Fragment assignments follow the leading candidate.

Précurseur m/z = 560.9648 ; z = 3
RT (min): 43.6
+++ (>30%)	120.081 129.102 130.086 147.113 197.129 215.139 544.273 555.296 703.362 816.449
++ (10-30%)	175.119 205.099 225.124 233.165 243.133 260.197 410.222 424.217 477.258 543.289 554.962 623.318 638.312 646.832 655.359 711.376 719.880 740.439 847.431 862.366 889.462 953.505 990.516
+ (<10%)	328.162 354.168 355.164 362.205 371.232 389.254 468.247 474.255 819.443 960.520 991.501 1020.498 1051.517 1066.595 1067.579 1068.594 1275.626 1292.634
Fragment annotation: 129.102 (y(1)-H2O); 215.139 (a(2)); 703.362 (y(6)); 147.113 (y(1)); 555.296 (precursor-H2O^3 13C); 130.086 (y(1)-NH3); 816.449 (y(7)); 554.962 (precursor-H2O^3); 953.505 (y(8)); 719.880 (y(12)^2); 225.124 (b(2)-H2O); 847.431 (b(7)-H2O); 655.359 (y(11)^2); 243.133 (b(2)); 260.197 (y(2)); 477.258 (y(8)^2); 424.217 (b(7)-H2O^2); 638.312 (b(11)-H2O^2); 468.247 (y(8)-H2O^2); 1066.595 (y(9)); 354.168 (b(3)-H2O); 371.232 (y(3)-NH3); 960.520 (b(8)-H2O); 1275.626 (b(11)-H2O)
Proposed peptides:
1) ELEDKIHLGEEQLK, very strong, 99%
Modified residues: none; Formula: C73H121N19O26; Theoretical neutral mass: 1679.8730 Da; Precursor error: -0.3 ppm; Explained intensity: 60%; Backbone bonds with an ion: 8 of 13; Protein match: Protein Shroom2 (Shroom2, A2ALU4); Observed mass: 1679.873 Da

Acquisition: The sample analysed here came from Mus musculus. Sample conditions: material: nuclear extract; extract: GFP-trap immunoprecipitate. For digestion, trypsin was used. Tandem mass spectra were obtained on Q Exactive HF-X by means of HCD fragmentation.